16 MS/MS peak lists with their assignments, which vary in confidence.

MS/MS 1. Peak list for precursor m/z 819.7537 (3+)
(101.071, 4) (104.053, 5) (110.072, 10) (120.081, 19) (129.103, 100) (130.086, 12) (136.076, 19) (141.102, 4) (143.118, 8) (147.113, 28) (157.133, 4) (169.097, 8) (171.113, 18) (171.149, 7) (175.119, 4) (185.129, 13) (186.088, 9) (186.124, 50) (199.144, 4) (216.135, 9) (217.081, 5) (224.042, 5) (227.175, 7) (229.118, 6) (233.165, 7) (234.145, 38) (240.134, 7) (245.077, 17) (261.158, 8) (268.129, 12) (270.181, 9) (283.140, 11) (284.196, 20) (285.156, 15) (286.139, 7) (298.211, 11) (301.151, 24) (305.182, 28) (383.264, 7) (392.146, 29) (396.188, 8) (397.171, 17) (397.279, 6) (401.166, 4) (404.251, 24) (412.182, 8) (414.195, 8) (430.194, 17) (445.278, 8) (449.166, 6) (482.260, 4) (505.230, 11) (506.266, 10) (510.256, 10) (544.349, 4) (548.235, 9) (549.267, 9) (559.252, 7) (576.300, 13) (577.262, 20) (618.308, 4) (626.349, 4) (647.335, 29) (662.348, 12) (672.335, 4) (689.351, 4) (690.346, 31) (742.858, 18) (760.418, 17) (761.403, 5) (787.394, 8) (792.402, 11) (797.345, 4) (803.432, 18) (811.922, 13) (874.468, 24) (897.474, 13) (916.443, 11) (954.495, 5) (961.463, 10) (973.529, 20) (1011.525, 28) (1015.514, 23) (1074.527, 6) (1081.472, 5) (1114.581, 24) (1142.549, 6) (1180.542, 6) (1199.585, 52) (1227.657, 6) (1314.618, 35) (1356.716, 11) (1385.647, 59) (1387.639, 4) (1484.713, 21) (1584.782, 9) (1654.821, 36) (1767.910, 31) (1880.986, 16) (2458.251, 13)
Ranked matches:
- GKDEFILAVVADGMGGHLAGDVASK: 99%
Molecular formula: C107H173N29O35S | Share of listed intensity explained: 78%
Marked peaks:
y1 147.113
y2 234.145
y3 305.182
y4 404.251
y6 576.300
y7 647.335
y8 760.418
y9 897.474
y10 954.495
y11 1011.525
y11++ 506.266
y13 1199.585
y14 1314.618
y15 1385.647
y16 1484.713
y16++ 742.858
y17++ 792.402
y18 1654.821
y19 1767.910
y20 1880.986
b2 186.124
b3 301.151
b4 430.194
b5 577.262
b6 690.346
b7 803.432
b8 874.468
b9 973.529
y1-H2O 129.103
y1-NH3 130.086
y2-H2O 216.135
b2-NH3 169.097
b3-H2O 283.140
b4-H2O 412.182
b5-H2O 559.252
b6-H2O 672.335
a5 549.267
a6 662.348
int(AV-CO) 143.118
int(LA-CO) 157.133
int(AV) 171.113
int(VV-CO) 171.149
int(LA) 185.129
int(VV) 199.144
int(DE-CO) 217.081
int(IL) 227.175
int(FI-CO) 233.165
int(DE) 245.077
int(FI) 261.158
int(AVV) 270.181
int(LAV) 284.196
int(VAD) 286.139
int(ILA) 298.211
int(LAVV) 383.264
int(DEF) 392.146
int(ILAV) 397.279
int(FILA) 445.278
int(DEFI) 505.230
imm M 104.053
imm H 110.072
imm F 120.081

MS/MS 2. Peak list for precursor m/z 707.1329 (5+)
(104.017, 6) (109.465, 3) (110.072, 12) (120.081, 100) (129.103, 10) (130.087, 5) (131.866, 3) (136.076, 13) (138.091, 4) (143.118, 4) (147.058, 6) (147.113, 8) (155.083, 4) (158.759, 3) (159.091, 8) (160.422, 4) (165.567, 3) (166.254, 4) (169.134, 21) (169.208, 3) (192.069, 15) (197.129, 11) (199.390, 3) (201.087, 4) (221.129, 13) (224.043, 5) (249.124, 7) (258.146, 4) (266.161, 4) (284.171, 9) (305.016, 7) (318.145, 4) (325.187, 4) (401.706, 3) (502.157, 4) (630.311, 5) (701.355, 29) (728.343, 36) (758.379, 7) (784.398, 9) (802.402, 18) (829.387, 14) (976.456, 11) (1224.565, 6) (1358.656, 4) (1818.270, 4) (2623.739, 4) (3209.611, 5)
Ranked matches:
- LRSDGTATPVQNGDRSPFC[+71.0371]SFTFFTPDMTHK: 90%
Marked peaks:
y1 147.113
y2 284.171
y6 728.343
y7 829.387
y8 976.456
y10 1224.565
b6 630.311
b7 701.355
b8 802.402
b8++ 401.706
y1-H2O 129.103
y1-NH3 130.087
y2-H2O 266.161
b8-H2O 784.398
int(PV-CO) 169.134
int(PV) 197.129
int(FT-CO) 221.129
int(FT) 249.124
int(PVQ) 325.187
imm H 110.072
imm F 120.081

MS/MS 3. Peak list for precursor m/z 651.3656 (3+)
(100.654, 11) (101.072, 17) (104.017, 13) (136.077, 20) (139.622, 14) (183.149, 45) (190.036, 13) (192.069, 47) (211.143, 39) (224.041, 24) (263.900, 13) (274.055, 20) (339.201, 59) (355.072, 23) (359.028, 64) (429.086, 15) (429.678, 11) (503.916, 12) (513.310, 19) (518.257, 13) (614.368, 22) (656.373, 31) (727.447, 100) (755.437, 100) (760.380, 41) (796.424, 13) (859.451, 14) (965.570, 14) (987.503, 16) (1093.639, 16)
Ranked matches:
- RILGESVPLQVLEEQNK: 90%
Molecular formula: C85H146N24O28 | Share of listed intensity explained: 49%
Marked peaks:
y4 518.257
y6 760.380
y7 859.451
y8 987.503
b6 656.373
b7 755.437
b9 965.570
b10 1093.639
a7 727.447
int(PLQ) 339.201
imm Q 101.072

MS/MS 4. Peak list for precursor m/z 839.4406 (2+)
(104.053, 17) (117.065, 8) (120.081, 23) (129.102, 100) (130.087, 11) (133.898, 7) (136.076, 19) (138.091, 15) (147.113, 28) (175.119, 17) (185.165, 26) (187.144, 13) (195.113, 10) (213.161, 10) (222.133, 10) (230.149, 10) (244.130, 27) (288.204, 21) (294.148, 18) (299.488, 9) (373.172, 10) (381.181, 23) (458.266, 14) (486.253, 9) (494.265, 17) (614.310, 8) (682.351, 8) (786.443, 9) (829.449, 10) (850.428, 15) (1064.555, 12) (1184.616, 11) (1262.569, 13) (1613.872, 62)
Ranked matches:
- KDELQTIVQELSM[Oxidation]K: 99%
Molecular formula: C71H124N18O26S | Share of listed intensity explained: 51%
Marked peaks:
y1 147.113
y2 294.148
y3 381.181
y4 494.265
y7 850.428
y9 1064.555
b2 244.130
b3 373.172
b4 486.253
b5 614.310
b10 1184.616
y1-H2O 129.102
y1-NH3 130.087
y2-CH4SO 230.149
imm M 104.053

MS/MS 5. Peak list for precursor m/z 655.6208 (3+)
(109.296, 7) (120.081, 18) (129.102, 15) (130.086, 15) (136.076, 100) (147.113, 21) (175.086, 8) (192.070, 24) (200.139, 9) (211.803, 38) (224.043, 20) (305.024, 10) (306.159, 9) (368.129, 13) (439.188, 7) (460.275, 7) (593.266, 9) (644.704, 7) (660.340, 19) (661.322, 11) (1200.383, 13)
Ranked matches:
- YGM[Oxidation]IYVDRDNEGNGSMK: 60%
Marked peaks:
y1 147.113
y6 593.266
b3 368.129
y1-H2O 129.102
y1-NH3 130.086
imm Y 136.076

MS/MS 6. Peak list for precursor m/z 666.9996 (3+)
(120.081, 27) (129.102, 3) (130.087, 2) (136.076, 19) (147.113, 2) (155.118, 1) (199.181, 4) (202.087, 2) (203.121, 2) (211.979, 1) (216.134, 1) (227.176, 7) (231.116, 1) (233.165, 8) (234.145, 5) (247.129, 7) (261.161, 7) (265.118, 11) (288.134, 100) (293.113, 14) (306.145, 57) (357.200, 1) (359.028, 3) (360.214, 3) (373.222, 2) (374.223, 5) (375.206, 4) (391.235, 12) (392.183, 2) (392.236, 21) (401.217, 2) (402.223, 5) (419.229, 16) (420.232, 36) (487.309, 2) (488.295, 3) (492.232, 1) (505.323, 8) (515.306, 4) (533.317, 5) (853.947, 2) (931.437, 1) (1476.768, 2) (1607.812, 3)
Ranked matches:
- YEVMYIIRPNIDEESK: 90%
Molecular formula: C89H139N21O29S | Share of listed intensity explained: 16%
Marked peaks:
y1 147.113
y2 234.145
y4 492.232
y8 931.437
y12 1476.768
y13 1607.812
y14++ 853.947
b2 293.113
b3 392.183
y1-H2O 129.102
y1-NH3 130.087
y2-H2O 216.134
a2 265.118
imm Y 136.076

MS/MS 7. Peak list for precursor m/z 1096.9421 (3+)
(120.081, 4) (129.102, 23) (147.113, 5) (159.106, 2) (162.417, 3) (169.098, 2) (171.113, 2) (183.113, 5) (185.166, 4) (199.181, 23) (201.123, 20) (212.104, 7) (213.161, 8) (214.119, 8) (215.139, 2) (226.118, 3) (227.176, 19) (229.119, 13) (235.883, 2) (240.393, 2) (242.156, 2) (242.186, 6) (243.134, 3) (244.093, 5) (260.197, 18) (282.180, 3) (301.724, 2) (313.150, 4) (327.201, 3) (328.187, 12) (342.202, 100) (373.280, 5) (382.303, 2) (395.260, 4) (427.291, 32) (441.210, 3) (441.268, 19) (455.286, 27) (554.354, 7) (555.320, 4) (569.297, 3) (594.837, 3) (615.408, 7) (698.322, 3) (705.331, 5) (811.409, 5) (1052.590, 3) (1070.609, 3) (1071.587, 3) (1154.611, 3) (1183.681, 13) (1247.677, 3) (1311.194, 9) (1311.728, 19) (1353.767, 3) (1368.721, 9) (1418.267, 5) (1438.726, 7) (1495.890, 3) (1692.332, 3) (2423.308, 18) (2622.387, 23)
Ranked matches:
- LIDIVNPTPQTVDALMRLDLPSGVDIEIKL: 90%
Molecular formula: C147H250N36O46S | Share of listed intensity explained: 69%
Marked peaks:
y2 260.197
y3 373.280
y5 615.408
y10 1070.609
y11 1183.681
y22 2423.308
b2 227.176
b3 342.202
b4 455.286
b5 554.354
y2-H2O 242.186
y10-H2O 1052.590
a2 199.181
a4 427.291
int(TV-H2O) 183.113
int(IV-CO) 185.166
int(TV) 201.123
int(NP) 212.104
int(IV) 213.161
int(VN) 214.119
int(IE-CO) 215.139
int(PQ) 226.118
int(ID) 229.119
int(IE) 243.134
int(NPT) 313.150
int(IVN) 327.201
int(DIV) 328.187
int(IDIV) 441.268
int(PSGVDI) 569.297

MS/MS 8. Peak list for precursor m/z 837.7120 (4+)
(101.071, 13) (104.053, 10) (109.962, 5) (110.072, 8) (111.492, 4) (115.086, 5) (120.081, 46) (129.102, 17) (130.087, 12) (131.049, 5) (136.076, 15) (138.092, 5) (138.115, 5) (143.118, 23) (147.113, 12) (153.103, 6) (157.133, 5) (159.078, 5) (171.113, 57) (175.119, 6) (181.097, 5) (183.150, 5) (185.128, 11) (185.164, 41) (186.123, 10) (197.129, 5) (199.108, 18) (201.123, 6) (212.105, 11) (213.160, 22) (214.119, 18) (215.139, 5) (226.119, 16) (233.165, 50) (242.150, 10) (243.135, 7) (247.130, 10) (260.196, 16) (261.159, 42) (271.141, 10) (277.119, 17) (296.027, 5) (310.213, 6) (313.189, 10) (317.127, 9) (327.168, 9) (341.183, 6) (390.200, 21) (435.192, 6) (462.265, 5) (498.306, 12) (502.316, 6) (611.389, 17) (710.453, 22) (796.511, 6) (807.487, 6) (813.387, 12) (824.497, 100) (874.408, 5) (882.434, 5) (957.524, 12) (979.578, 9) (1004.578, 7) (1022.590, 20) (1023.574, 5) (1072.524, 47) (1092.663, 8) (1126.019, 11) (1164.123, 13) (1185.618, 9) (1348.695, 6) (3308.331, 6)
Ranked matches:
- RLIDIVNPTPQTVDALM[Oxidation]RLDLPSGVDIEIK: 90%
Molecular formula: C147H251N39O47S | Share of listed intensity explained: 30%
Marked peaks:
y1 147.113
y2 260.196
y4 502.316
y9 957.524
y11 1185.618
b4 498.306
b5 611.389
b6 710.453
b7 824.497
b9 1022.590
y1-H2O 129.102
y1-NH3 130.087
b7-NH3 807.487
b9-H2O 1004.578
int(TPQ) 327.168
int(PSGV) 341.183
imm Q 101.071
imm M 104.053

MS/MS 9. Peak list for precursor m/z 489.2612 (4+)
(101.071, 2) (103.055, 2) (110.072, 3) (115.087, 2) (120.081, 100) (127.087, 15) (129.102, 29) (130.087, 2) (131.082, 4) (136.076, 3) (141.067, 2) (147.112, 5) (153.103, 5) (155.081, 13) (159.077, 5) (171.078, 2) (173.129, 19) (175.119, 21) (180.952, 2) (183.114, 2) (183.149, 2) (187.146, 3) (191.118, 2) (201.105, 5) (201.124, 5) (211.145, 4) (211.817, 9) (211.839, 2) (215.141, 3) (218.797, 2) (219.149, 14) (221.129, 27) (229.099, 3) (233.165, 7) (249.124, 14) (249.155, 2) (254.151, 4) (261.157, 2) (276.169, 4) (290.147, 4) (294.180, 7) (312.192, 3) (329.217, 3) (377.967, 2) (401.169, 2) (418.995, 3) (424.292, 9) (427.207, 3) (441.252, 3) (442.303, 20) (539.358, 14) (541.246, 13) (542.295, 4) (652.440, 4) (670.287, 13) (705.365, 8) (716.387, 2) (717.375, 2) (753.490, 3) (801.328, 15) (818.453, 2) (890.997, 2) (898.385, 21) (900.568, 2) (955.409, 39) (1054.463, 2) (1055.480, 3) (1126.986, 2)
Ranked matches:
- SLKLPITFVGPMENHDR: 99%
Molecular formula: C87H140N24O25S | Share of listed intensity explained: 74%
Marked peaks:
y1 175.119
y2 290.147
y3 427.207
y4 541.246
y5 670.287
y6 801.328
y6++ 401.169
y7 898.385
y8 955.409
y9 1054.463
b2 201.124
b3 329.217
b4 442.303
b5 539.358
b6 652.440
b7 753.490
b8 900.568
b2-H2O 183.114
b3-NH3 312.192
b4-H2O 424.292
a2 173.129
int(GP-CO) 127.087
int(GP) 155.081
int(LP-CO) 183.149
int(IT-CO) 187.146
int(PM-CO) 201.105
int(LP) 211.145
int(IT) 215.141
int(TF-CO) 221.129
int(PM) 229.099
int(TF) 249.124
int(VGP) 254.151
imm H 110.072
imm F 120.081

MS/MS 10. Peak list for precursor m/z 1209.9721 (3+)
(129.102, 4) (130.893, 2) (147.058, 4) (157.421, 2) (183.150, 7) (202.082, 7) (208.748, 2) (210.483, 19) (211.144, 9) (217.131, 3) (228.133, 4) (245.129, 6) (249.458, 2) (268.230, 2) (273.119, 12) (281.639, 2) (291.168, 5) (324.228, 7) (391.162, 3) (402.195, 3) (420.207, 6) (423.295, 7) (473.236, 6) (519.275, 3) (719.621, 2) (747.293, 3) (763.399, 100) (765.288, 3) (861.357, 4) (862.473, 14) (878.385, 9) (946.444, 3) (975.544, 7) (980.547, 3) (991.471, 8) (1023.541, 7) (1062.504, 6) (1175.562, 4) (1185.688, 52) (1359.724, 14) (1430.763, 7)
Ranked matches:
- SNAYEEALLALNPDLKVENLAC[+71.0371]PLLVPFVESGK: 90%
Marked peaks:
y3 291.168
y4 420.207
y5 519.275
y7 763.399
y8 862.473
y9 975.544
y11 1185.688
y12 1359.724
y13 1430.763
b2 202.082
b3 273.119
b8 878.385
b9 991.471
b10 1062.504
y1-H2O 129.102
y4-H2O 402.195
b7-H2O 747.293
b8-NH3 861.357
a3 245.129
int(PL-CO) 183.150
int(PL) 211.144
int(LN) 228.133
int(PLL) 324.228
int(PLLV) 423.295
int(PFVE) 473.236

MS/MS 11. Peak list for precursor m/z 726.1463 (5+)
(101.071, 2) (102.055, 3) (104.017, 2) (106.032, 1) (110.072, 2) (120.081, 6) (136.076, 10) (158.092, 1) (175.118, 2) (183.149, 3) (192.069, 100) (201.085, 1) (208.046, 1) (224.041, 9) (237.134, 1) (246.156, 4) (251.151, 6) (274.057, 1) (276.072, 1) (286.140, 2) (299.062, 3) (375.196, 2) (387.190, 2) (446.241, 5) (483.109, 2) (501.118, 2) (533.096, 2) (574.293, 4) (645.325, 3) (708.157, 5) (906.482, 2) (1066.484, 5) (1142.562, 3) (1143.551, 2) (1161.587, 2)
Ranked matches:
- LHPLVC[+71.0371]TAYNADFDGDQM[+15.9949]AVHVPLSAEAQAEAR: 90%
Marked peaks:
y1 175.118
y2 246.156
y3 375.196
y4 446.241
y5 574.293
y6 645.325
y11 1142.562
b2 251.151
b8 906.482
y1-NH3 158.092
b19-H2O++ 1066.484
imm Q 101.071
imm E 102.055
imm H 110.072
imm F 120.081
imm Y 136.076

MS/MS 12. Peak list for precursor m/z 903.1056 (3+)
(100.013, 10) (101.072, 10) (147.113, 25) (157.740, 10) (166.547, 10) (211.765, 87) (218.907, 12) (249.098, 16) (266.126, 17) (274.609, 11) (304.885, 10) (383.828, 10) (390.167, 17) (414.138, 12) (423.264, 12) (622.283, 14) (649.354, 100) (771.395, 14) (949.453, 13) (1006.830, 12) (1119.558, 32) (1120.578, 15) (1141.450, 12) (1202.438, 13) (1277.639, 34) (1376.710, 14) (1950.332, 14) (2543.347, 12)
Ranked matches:
- QHLYEVNM[Oxidation]GATAVGTGLNADPEYIK: 90%
Molecular formula: C118H183N31O40S | Share of listed intensity explained: 53%
Marked peaks:
y1 147.113
y3 423.264
y5 649.354
y8 949.453
y10 1119.558
y12 1277.639
y13 1376.710
b2 266.126
b2-NH3 249.098
b11-NH3++ 622.283
a1 101.072
int(PEY) 390.167

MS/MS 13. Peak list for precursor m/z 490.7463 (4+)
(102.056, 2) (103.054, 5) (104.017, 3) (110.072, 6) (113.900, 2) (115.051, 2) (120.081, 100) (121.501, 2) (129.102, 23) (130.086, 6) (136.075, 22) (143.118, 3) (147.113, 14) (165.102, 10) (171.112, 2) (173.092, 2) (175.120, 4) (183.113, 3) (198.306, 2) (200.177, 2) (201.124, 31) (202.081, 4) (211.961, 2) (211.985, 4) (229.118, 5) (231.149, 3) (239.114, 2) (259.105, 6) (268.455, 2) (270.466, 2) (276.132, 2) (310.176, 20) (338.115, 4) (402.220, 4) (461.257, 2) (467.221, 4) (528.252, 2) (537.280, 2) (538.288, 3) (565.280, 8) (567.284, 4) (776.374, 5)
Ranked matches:
- KVC[+71.0371]YFTSNGITHIDYK: 90%
Marked peaks:
y1 147.113
y2 310.176
y4 538.288
b3 402.220
b4 565.280
y1-H2O 129.102
y1-NH3 130.086
a2 200.177
int(GI-CO) 143.118
int(GI) 171.112
int(ID-CO) 201.124
int(SN) 202.081
int(ID) 229.118
int(TH) 239.114
int(SNG) 259.105
int(C[+71.0371]Y) 338.115
imm H 110.072
imm F 120.081
imm Y 136.075

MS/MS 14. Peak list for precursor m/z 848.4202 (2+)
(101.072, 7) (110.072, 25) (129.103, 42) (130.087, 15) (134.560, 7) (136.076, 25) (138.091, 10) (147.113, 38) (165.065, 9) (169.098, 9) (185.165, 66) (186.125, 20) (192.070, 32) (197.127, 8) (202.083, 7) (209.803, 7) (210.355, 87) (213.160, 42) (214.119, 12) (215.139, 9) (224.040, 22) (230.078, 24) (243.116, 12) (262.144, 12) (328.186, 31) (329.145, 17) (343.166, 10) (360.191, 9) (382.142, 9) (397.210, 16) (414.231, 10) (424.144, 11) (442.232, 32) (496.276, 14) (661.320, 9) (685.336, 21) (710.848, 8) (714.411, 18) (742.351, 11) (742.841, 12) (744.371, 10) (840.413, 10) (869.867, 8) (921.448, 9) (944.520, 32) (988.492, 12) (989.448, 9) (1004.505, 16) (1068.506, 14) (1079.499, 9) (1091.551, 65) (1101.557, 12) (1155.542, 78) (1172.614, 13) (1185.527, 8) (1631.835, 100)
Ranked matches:
- VLDNVSFIM[Oxidation]NREDK: 99%
Molecular formula: C72H118N20O25S | Share of listed intensity explained: 40%
Marked peaks:
y1 147.113
y2 262.144
y5 661.320
y7 921.448
y8 1068.506
y9 1155.542
y12++ 742.351
b2 213.160
b3 328.186
b4 442.232
y1-H2O 129.103
y1-NH3 130.087
y9-CH4SO 1091.551
a2 185.165
int(DNV) 329.145

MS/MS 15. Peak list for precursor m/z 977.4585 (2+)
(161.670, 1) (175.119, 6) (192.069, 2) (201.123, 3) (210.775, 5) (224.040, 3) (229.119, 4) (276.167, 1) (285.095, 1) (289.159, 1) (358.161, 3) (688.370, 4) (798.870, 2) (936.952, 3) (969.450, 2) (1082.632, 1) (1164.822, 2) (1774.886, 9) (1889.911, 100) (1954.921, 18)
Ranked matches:
- DLEFGTGGM[Oxidation]RGEIGAGTNR: 90%
Molecular formula: C79H128N26O30S | Share of listed intensity explained: 19%
Marked peaks:
y1 175.119
y2 289.159
y7 688.370
y16++ 798.870
b2 229.119
b3 358.161
y18-CH4SO 1774.886
a2 201.123

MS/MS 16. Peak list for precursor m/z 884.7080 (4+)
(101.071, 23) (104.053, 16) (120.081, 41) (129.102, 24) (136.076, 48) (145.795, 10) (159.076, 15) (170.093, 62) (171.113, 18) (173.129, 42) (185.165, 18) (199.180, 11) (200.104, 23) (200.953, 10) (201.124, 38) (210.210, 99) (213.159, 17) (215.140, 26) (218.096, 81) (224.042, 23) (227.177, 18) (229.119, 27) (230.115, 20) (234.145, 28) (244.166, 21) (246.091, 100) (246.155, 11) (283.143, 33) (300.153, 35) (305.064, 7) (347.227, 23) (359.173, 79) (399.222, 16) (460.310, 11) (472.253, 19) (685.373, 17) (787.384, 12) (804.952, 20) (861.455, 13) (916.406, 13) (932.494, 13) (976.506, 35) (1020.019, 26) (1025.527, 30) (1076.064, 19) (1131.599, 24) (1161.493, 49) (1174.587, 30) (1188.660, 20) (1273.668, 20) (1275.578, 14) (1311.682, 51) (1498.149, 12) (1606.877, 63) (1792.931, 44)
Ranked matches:
- NMITGAAQMDGAILVVSAADGPMPQTREHILLSK: 90%
Molecular formula: C151H255N43O48S3 | Share of listed intensity explained: 42%
Marked peaks:
y2 234.145
y3 347.227
y4 460.310
y14 1606.877
y15++ 861.455
y16 1792.931
y17++ 932.494
y19++ 1025.527
y21++ 1131.599
b2 246.091
b3 359.173
b8 787.384
b12 1161.493
y1-H2O 129.102
a2 218.096
int(GAA) 200.104
int(TGA) 230.115
imm Q 101.071
imm M 104.053

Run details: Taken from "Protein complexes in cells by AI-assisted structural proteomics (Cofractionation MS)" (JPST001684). Biological source: Bacillus subtilis subsp. subtilis str. 168. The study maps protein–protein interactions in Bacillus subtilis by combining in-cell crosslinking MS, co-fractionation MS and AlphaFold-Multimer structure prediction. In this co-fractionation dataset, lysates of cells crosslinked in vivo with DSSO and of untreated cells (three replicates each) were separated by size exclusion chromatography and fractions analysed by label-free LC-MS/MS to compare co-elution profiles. Proteins were cut into peptides with trypsin. Measurements were performed with Q Exactive as the instrument.